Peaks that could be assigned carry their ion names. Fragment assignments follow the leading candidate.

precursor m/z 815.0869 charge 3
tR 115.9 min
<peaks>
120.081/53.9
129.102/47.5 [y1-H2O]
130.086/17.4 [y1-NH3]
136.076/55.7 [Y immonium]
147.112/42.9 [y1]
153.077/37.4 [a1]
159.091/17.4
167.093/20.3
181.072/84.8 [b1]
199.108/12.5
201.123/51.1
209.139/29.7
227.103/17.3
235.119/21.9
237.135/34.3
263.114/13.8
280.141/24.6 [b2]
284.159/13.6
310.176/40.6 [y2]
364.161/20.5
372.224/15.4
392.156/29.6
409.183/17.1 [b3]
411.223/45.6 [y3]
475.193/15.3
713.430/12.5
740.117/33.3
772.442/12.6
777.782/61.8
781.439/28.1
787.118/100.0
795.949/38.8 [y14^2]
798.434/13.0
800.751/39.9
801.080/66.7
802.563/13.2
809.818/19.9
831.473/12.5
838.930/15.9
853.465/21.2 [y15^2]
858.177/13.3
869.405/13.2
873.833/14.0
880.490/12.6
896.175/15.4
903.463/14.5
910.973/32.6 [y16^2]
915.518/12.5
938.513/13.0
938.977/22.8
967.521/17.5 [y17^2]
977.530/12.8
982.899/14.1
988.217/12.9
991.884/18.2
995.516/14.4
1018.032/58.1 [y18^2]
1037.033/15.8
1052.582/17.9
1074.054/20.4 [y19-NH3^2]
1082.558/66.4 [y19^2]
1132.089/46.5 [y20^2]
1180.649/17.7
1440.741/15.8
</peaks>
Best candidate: [Carbamyl]-HVETLDDGQLRALLDEAITYK
Confidence: probable, 90%
Could also be: nothing close
PTMs: carbamylation on the N-terminus
Formula: C106H171N29O37
Error: -0.1 ppm
Measured neutral mass: 2442.239 Da
Stretches of unproven order: G8-I18

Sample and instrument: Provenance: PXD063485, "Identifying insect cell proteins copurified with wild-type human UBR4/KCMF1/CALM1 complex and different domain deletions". Sample organism: Trichoplusia ni. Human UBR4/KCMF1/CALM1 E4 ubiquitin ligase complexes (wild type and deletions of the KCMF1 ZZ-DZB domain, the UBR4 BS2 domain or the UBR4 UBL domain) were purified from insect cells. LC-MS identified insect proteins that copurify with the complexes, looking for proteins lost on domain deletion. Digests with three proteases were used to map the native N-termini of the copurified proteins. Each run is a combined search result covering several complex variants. Conditions of this sample: strain: High Five cells; material: purified recombinant human UBR4/KCMF1/CALM1 complex with copurified insect proteins; extract: HisTrap affinity and size-exclusion purification. The digestion used trypsin. Run on Orbitrap Exploris 480, fragmented with HCD.